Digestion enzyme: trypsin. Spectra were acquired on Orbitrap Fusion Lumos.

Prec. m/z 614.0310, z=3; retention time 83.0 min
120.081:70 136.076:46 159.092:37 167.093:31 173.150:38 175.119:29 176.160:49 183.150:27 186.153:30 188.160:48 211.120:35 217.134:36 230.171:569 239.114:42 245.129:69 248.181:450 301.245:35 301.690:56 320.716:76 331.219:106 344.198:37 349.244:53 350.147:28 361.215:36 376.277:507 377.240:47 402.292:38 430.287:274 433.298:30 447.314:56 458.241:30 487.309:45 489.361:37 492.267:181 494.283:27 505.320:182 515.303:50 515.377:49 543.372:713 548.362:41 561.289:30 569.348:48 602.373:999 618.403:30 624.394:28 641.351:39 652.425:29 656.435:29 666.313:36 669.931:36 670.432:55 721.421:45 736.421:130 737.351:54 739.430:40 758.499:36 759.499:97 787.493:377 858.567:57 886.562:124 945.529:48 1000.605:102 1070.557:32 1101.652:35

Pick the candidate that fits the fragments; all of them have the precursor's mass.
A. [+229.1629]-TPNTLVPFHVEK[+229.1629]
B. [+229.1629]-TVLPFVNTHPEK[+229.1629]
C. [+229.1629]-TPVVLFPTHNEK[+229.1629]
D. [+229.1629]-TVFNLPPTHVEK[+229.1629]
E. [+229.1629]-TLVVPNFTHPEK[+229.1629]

Chosen: B ([+229.1629]-TVLPFVNTHPEK[+229.1629]). Matched b and y ions stand at 3 for A, 12 for B, 4 for C, 4 for D and 10 for E.

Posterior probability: 99%
Matched peaks: 120.081 F immonium, 211.120 internal-TH-CO, 217.134 internal-PF-CO, 230.171 cleaved tag, 239.114 internal-TH, 245.129 internal-PF, 301.690 y3++, 331.219 b1, 344.198 internal-PFV, 361.215 y4-H2O++, 376.277 y1, 402.292 a2, 430.287 b2, 458.241 internal-PFVN, 487.309 y2-H2O, 505.320 y2, 515.377 a3, 543.372 b3, 602.373 y3, 721.421 y4-H2O, 739.430 y4, 759.499 a5, 787.493 b5, 858.567 a6, 886.562 b6, 1000.605 b7, 1101.652 b8